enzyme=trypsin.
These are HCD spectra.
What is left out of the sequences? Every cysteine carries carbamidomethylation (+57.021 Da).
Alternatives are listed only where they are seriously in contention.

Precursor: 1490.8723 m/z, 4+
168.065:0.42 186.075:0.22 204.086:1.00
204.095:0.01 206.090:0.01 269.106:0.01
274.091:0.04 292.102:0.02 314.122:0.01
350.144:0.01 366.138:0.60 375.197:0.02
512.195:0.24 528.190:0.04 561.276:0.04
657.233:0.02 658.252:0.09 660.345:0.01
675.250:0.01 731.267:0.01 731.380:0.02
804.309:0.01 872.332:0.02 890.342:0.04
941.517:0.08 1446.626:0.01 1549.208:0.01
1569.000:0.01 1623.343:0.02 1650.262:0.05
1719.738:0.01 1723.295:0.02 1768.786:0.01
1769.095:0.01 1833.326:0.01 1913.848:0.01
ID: MHYDQSQPPYYNVTAM[+15.9949]NVPIAVWNGGK carrying about 2864 Da of N-glycan of unsettled composition - very likely, 90%
Precursor neutral mass: 5959.460 Da
Ion assignments: 204.09 is HexNAc, 366.14 is HexHexNAc, 168.07 is HexNAc-2H2O, 512.20 is HexHexNAcFuc, 186.08 is HexNAc-H2O, 941.52 is y9, 1650.26 is Y1++, 890.34 is b7, 561.28 is y5, 528.19 is Hex2HexNAc, 1723.30 is Y1+Fuc++, 731.38 is y7, 872.33 is b7-H2O, 375.20 is y4, 660.35 is y6, 269.11 is b2, 675.25 is b5, 1913.85 is Y4++